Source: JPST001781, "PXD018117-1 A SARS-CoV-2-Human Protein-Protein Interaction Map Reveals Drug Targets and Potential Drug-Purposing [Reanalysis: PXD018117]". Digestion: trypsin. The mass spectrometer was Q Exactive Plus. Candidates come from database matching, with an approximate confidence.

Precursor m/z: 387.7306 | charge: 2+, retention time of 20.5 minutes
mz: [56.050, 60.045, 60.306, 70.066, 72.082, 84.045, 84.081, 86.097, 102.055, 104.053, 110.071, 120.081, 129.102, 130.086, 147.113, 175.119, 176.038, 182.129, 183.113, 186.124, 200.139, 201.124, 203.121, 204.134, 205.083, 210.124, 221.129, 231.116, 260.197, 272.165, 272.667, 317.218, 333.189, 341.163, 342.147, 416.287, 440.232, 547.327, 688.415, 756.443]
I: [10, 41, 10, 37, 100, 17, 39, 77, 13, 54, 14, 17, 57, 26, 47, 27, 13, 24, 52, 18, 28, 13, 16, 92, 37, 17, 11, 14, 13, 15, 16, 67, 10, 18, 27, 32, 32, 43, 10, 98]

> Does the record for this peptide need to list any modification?
No, none to report.

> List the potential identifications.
{"QVMVIGK": "99%"}

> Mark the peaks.
imm V (72.082), y2 (204.134), imm L/I (86.097), y3 (317.218), y1-H2O (129.102), imm M (104.053), y1 (147.113), y5 (547.327), imm K-NH3 (84.081), y4 (416.287), b4-H2O (440.232), a2 (200.139), b3-NH3 (342.147), y1-NH3 (130.086), y2-H2O (186.124), b3-H2O (341.163), imm Q-NH3 (84.045), b2-H2O (210.124), VM-CO internal (203.121), VM internal (231.116)

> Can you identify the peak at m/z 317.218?
The annotation at m/z 317.218 is y3, which stands for the last 3 residues (IGK), charge 1+.

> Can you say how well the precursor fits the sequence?
Error in ppm: -0.4 (calculated m/z 387.7307).